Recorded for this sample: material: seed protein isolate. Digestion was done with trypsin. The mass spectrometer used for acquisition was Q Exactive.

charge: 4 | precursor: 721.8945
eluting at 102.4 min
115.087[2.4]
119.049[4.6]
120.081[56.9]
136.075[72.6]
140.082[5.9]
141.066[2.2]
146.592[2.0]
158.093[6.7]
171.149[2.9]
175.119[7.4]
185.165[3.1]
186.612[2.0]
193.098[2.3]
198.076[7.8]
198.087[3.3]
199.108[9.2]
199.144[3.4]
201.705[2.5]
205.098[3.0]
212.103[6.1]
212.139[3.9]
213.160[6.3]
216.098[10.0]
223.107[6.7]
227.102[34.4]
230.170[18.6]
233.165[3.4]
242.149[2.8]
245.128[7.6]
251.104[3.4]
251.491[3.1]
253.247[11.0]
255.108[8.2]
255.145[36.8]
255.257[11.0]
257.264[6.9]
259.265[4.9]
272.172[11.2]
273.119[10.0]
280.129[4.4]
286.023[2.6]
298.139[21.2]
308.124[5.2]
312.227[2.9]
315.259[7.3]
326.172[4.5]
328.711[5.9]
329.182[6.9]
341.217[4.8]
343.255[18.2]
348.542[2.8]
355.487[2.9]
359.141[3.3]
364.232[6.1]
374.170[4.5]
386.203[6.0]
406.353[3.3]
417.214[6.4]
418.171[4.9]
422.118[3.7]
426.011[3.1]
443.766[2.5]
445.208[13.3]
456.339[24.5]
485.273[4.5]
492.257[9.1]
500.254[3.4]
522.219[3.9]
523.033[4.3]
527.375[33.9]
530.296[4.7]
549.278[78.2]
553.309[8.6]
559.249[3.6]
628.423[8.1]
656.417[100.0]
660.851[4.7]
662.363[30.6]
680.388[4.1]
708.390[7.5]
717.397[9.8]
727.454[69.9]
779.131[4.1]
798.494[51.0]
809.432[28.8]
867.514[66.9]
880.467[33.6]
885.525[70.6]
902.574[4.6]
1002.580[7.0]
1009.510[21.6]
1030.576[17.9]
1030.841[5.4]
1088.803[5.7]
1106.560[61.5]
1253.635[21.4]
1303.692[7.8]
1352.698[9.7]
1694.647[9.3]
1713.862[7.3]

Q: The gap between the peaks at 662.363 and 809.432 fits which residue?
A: The spacing of 147.069 matches phenylalanine (F), whose residue mass is 147.068.

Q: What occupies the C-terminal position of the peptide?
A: It is arginine (R).

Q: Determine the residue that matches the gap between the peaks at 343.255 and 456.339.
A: Peak-to-peak difference 113.084; matches leucine or isoleucine (L/I), residue mass 113.084.

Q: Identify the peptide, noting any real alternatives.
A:
* [+229.1629]-LLAEAASYGSQLVVFPEAFIGGYPR (0.99)

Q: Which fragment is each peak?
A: {"120.08": "imm. F", "136.08": "imm. Y", "158.09": "y1-NH3", "171.15": "VV-CO internal", "175.12": "y1", "185.17": "LV-CO internal", "198.09": "SQ-H2O internal", "199.11": "PE-CO internal", "199.14": "VV internal", "213.16": "LV internal", "216.10": "SQ internal", "223.11": "SY-CO internal", "227.10": "PE internal", "230.17": "tag ion", "242.15": "QL internal", "245.13": "FP internal", "251.10": "SY internal", "255.11": "GSQ-H2O internal", "255.15": "y2-NH3", "272.17": "y2", "273.12": "GSQ internal", "280.13": "PEA-H2O internal", "298.14": "PEA internal", "308.12": "SYG internal", "312.23": "LVV internal", "315.26": "a1", "329.18": "SQL internal", "341.22": "QLV internal", "343.26": "b1", "374.17": "FPE internal", "386.20": "GSQL internal", "445.21": "FPEA internal", "456.34": "b2", "492.26": "y4", "527.38": "b3", "549.28": "y5", "628.42": "a4", "656.42": "b4", "662.36": "y6", "727.45": "b5", "798.49": "b6", "809.43": "y7", "867.51": "b7-H2O", "880.47": "y8", "885.53": "b7", "1009.51": "y9", "1030.58": "b8-H2O", "1106.56": "y10", "1253.64": "y11", "1352.70": "y12"}